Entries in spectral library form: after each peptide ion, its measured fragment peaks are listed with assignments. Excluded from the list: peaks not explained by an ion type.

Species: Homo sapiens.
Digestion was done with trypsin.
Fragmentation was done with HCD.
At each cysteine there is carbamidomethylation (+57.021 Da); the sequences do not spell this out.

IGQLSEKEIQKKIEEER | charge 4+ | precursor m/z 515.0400
675.332, 100 y5
803.427, 97 y6
175.119, 96 y1
102.055, 77 imm E
304.161, 60 y2
823.441, 60 y13 2+
879.980, 51 y14 2+
562.246, 46 y4
931.524, 41 y7
101.071, 36 imm Q
715.406, 32 y11 2+
143.118, 26 a2
433.204, 24 y3
1059.570, 23 y8
1172.677, 22 y9
651.350, 22 y10 2+
158.092, 20 y1-NH3
299.172, 20 b3
586.991, 19 y14 3+
171.113, 18 b2
Estimated confidence: 90%

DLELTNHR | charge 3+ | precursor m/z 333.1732
201.124, 100 a2
527.269, 37 y4
215.140, 22 int. LT
175.119, 19 y1
426.222, 18 y3
312.179, 15 y2
376.197, 15 y6-H2O 2+
197.129, 14 int. LT-H2O
229.119, 10 b2
510.243, 6 y4-NH3
225.123, 6 int. LE-H2O
110.072, 5 imm H
409.194, 5 y3-NH3
640.357, 5 y5
243.134, 4 int. LE
320.681, 4 y5 2+
264.138, 4 y4 2+
211.109, 2 b2-H2O
112.087, 2 imm R-NH3
187.145, 2 int. LT-CO
385.202, 1 y6 2+
216.098, 1 int. TN
Estimated confidence: 99%

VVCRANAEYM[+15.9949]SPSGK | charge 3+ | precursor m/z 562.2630
743.824, 100 y13 2+
793.360, 84 y14 2+
171.149, 60 a2
711.822, 40 y13-CH4SO 2+
388.218, 38 y4
475.252, 34 y5
147.113, 33 y1
136.075, 31 imm Y
785.342, 25 y7
761.363, 22 y14-CH4SO 2+
130.086, 22 y1-NH3
129.102, 21 y1-H2O
199.145, 21 b2
900.429, 21 b8
734.824, 18 y13-H2O 2+
700.361, 17 b6
102.055, 17 imm E
622.291, 16 y6
784.361, 16 y14-H2O 2+
771.403, 12 b7
133.043, 11 imm C(cam)
291.167, 11 y3
350.682, 10 b6 2+
204.135, 10 y2
258.146, 10 b4 2+
386.204, 8 b7 2+
450.720, 7 b8 2+
229.120, 6 y5-H2O 2+
872.446, 6 a8
Estimated confidence: 99%